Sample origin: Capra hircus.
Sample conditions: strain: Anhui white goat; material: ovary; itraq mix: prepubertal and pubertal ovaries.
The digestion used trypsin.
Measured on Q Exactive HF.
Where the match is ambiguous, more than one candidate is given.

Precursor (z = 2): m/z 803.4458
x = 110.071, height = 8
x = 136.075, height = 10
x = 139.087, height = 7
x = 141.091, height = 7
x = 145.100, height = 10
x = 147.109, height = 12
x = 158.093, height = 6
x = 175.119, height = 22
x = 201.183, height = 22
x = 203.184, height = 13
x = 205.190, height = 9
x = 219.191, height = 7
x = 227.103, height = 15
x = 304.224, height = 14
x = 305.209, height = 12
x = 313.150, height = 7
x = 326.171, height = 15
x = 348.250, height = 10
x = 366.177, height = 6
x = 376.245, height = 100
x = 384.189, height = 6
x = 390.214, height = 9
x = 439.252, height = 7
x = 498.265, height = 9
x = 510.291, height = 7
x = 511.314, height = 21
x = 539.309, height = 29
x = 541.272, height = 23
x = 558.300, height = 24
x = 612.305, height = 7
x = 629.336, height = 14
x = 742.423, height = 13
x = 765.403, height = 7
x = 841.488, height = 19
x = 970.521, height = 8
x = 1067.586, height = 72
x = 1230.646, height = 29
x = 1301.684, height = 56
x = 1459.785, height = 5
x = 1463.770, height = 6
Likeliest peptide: [iTRAQ8plex]-AYPEVLAPGGTAR (prob. 99%)
Mods: an iTRAQ 8-plex tag on the N-terminus | Chemical formula: C65[13C]7H116N19[15N]O21 | Calculated monoisotopic mass: 1604.8829 Da | Precursor error: -3.6 ppm | Matched intensity: 69% | Bonds covered: 8 of 12 | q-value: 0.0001 | Taxon: Capra hircus | Residues whose order the peaks leave open: P8-A12
Ion assignments:
x = 110.071, height = 8, label = unassigned
x = 136.075, height = 10, label = imm(Y)
x = 139.087, height = 7, label = unassigned
x = 141.091, height = 7, label = unassigned
x = 145.100, height = 10, label = unassigned
x = 147.109, height = 12, label = unassigned
x = 158.093, height = 6, label = y1-NH3
x = 175.119, height = 22, label = y1
x = 201.183, height = 22, label = unassigned
x = 203.184, height = 13, label = unassigned
x = 205.190, height = 9, label = unassigned
x = 219.191, height = 7, label = unassigned
x = 227.103, height = 15, label = internal-PE
x = 304.224, height = 14, label = unassigned
x = 305.209, height = 12, label = unassigned
x = 313.150, height = 7, label = internal-PGGT
x = 326.171, height = 15, label = internal-PEV
x = 348.250, height = 10, label = a1
x = 366.177, height = 6, label = unassigned
x = 376.245, height = 100, label = b1
x = 384.189, height = 6, label = internal-PGGTA
x = 390.214, height = 9, label = unassigned
x = 439.252, height = 7, label = internal-PEVL
x = 498.265, height = 9, label = unassigned
x = 510.291, height = 7, label = internal-PEVLA
x = 511.314, height = 21, label = a2
x = 539.309, height = 29, label = b2
x = 541.272, height = 23, label = y6-NH3
x = 558.300, height = 24, label = y6
x = 612.305, height = 7, label = y7-NH3
x = 629.336, height = 14, label = y7
x = 742.423, height = 13, label = y8
x = 765.403, height = 7, label = b4
x = 841.488, height = 19, label = y9
x = 970.521, height = 8, label = y10
x = 1067.586, height = 72, label = y11
x = 1230.646, height = 29, label = y12
x = 1301.684, height = 56, label = unassigned
x = 1459.785, height = 5, label = unassigned
x = 1463.770, height = 6, label = unassigned